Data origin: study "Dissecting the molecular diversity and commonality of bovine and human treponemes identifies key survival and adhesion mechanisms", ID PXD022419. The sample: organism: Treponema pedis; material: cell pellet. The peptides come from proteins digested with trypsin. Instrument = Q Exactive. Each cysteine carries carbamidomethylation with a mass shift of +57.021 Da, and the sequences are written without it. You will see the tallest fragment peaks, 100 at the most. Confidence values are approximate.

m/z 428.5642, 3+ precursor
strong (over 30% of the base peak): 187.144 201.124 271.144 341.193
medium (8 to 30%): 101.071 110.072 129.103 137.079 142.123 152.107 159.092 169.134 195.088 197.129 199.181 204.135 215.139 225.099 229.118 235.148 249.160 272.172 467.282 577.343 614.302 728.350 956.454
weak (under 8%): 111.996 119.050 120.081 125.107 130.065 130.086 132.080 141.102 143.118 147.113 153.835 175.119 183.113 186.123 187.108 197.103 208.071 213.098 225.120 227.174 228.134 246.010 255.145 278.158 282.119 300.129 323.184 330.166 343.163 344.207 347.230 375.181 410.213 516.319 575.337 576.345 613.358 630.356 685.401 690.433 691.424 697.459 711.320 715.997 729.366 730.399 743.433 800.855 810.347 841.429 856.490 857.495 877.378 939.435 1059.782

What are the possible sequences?
LTIDLNWSHGK - 99%

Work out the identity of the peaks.
y(1) (147.113) | y(2) (204.135) | y(3) (341.193) | y(5) (614.302) | y(6) (728.350) | y(7) (841.429) | y(8) (956.454) | b(2) (215.139) | y(1)-H2O (129.103) | y(1)-NH3 (130.086) | y(2)-H2O (186.123) | y(2)-NH3 (187.108) | y(3)-H2O (323.184) | y(4)-H2O (410.213) | y(6)-NH3 (711.320) | y(8)-NH3 (939.435) | b(2)-H2O (197.129) | a(2) (187.144) | internal-SHG (282.119) | internal-TID (330.166) | internal-DLN (343.163) | immonium H (110.072) | immonium W (159.092)

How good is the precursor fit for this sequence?
Error in ppm: +2.9 (calculated m/z 428.5629).

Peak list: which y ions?
y1, y2, y3, y5, y6, y7 and y8.

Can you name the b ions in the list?
b2.

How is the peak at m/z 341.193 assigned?
m/z 341.193: y(3), the last 3 residues (HGK), charge 1+.